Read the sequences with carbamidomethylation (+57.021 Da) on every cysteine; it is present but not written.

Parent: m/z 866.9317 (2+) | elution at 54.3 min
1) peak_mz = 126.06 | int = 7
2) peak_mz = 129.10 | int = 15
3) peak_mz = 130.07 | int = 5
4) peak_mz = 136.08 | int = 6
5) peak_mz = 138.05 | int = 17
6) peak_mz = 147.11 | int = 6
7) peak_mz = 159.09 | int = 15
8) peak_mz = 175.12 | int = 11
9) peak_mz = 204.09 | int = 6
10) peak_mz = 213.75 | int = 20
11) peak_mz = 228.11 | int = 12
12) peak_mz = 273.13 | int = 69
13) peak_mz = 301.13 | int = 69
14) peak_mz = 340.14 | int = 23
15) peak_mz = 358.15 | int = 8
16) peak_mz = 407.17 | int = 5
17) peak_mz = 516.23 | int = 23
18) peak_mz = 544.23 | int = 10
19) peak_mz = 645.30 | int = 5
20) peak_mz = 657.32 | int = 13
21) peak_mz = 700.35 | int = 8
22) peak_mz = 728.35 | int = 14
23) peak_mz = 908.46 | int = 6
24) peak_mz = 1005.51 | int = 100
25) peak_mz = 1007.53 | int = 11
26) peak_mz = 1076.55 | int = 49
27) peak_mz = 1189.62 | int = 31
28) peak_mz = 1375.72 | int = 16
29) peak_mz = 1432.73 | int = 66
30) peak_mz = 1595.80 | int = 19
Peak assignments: imm(Y) (136.08) | imm(W) (159.09) | y1 (175.12) | a2 (273.13) | b2 (301.13) | b3-H2O (340.14) | b3 (358.15) | int YGW (407.17) | a4 (516.23) | b4 (544.23) | int PGAQQY (645.30) | b5 (657.32) | a6 (700.35) | b6 (728.35) | y8 (908.46) | y9 (1005.51) | y10 (1076.55) | y11 (1189.62) | y12 (1375.72) | y13 (1432.73) | y14 (1595.80)
Matches:
  HYGWLAPGAQQYVSR, 0.99
Theoretical neutral mass: 1731.8481 Da; Precursor error: +0.4 ppm; Matched intensity: 85%; Bond coverage: 8 of 14; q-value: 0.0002; Observed mass: 1731.849 Da; Order taken from the database: G8-S14

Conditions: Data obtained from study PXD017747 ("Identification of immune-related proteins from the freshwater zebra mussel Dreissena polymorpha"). Material from Dreissena polymorpha was analysed. Protein cleavage by trypsin. Acquisition was done on Q Exactive HF.